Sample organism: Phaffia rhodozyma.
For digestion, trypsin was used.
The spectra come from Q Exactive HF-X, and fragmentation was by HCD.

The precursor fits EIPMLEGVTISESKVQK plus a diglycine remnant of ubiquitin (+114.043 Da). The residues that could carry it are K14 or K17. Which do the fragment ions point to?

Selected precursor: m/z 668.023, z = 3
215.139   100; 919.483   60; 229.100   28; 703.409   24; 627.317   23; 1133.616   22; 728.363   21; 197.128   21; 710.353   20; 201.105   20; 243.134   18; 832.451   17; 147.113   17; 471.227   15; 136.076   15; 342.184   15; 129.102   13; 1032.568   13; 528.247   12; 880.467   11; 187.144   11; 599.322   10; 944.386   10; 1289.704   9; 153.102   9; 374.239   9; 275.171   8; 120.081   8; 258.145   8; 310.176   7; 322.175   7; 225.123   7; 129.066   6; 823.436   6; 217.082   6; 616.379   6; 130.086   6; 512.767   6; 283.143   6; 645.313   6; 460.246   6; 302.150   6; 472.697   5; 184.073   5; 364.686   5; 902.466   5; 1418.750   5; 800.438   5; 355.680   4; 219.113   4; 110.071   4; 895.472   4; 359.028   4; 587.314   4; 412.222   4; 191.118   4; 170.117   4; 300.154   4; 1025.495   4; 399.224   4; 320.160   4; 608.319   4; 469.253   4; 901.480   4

The site is K14: EIPMLEGVTISESK[GG]VQK. The observation of y1 at 147.113, y2 at 275.171 and y3 at 374.239 is consistent with K14 and inconsistent with K17.

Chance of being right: 99%
Peak labels: [(215.139, "a2"), (919.483, "y7"), (229.100, "internal-PM"), (703.409, "y5"), (627.317, "internal-PMLEGV"), (1133.616, "y9"), (201.105, "internal-PM-CO"), (243.134, "b2"), (832.451, "y6"), (147.113, "y1"), (471.227, "b4"), (342.184, "internal-IPM"), (129.102, "y1-H2O"), (1032.568, "y8"), (528.247, "internal-PMLEG"), (880.467, "y15++"), (1289.704, "y11"), (374.239, "y3"), (275.171, "y2"), (258.145, "y2-NH3"), (322.175, "b3-H2O"), (225.123, "b2-H2O"), (217.082, "internal-SE"), (616.379, "y4"), (130.086, "y1-NH3"), (460.246, "y7++"), (902.466, "y7-NH3"), (1418.750, "y12"), (587.314, "y15+++"), (300.154, "internal-LEG"), (399.224, "internal-LEGV"), (901.480, "y7-H2O")]